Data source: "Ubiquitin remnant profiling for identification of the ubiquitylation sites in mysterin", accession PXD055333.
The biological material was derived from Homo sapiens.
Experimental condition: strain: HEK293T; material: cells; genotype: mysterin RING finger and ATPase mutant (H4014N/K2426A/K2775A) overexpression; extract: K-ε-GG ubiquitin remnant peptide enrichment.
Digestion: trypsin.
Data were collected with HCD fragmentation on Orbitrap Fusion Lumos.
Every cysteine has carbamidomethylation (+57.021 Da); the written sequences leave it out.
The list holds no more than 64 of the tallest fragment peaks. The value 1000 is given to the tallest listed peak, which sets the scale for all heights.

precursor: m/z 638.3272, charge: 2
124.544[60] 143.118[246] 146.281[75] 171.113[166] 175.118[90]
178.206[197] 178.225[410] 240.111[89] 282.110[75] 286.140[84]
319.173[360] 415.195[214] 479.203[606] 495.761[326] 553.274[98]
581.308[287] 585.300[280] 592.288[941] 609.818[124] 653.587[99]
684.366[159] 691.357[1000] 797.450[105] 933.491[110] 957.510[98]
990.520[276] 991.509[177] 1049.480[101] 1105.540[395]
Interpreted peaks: 691.357 (y6); 592.288 (y5); 479.203 (y4); 1105.540 (y9); 319.173 (y3); 495.761 (y8^2); 585.300 (b5); 990.520 (y8); 143.118 (a2); 415.195 (int(DGK[GG])); 171.113 (b2); 684.366 (b6); 609.818 (y10^2); 933.491 (y7); 797.450 (b7); 553.274 (y9^2); 175.118 (y1); 286.140 (b3)
First choice: GLDGK[GG]VICGSR (confidence 99%)
Modified residues: a diglycine remnant of ubiquitin on K5
Chemical formula: C51H90N18O18S
Monoisotopic mass: 1274.6401 Da
Share of listed intensity explained: 77%
Bonds covered: 9 of 10
From protein: Serine/arginine-rich splicing factor 7 (SRSF7, Q16629)
Protein positions: 66-76
Taxon: Homo sapiens
Measured neutral mass: 1274.640 Da
Residues whose order the peaks leave open: G9-S10